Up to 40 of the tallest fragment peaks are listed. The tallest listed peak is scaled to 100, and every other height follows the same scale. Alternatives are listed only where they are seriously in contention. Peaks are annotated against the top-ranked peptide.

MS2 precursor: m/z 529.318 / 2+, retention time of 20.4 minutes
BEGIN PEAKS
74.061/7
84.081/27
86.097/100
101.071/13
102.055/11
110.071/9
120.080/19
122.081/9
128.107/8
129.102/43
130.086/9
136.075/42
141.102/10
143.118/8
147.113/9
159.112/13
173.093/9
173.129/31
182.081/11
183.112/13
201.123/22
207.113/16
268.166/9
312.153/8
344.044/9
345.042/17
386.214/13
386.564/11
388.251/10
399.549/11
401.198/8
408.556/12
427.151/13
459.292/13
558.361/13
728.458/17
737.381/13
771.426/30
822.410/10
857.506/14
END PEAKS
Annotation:
147.113 → y1 +K
388.251 → y4 +GIA
459.292 → y5 +A
558.361 → y6 +V
728.458 → y8 +AV
857.506 → y9 +E
201.123 → b2 +VT
401.198 → b4 +EA
129.102 → y1-H2O
130.086 → y1-NH3
183.112 → b2-H2O
312.153 → b3-H2O
173.129 → a2
74.061 → immonium T
84.081 → immonium K-NH3
86.097 → immonium L/I
102.055 → immonium E
Call: VTEAVVAGIAK (0.99)
Mods: none | Share of listed intensity explained: 53% | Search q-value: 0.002 | Protein: Trifunctional purine biosynthetic protein adenosine-3 (GART, P22102) | Location: 547-557 | Order taken from the database: V1-T2, G8-A10

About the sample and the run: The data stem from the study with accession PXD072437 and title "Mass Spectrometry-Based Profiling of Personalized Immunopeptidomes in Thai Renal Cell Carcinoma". The sample is from Homo sapiens. The sample: material: kidney tumour tissue; clinical group: renal cell carcinoma; extract: HLA class I immunopeptides (W6/32 immunoprecipitation); fraction: 1. There was no protease digestion in this experiment. Run on Q Exactive HF.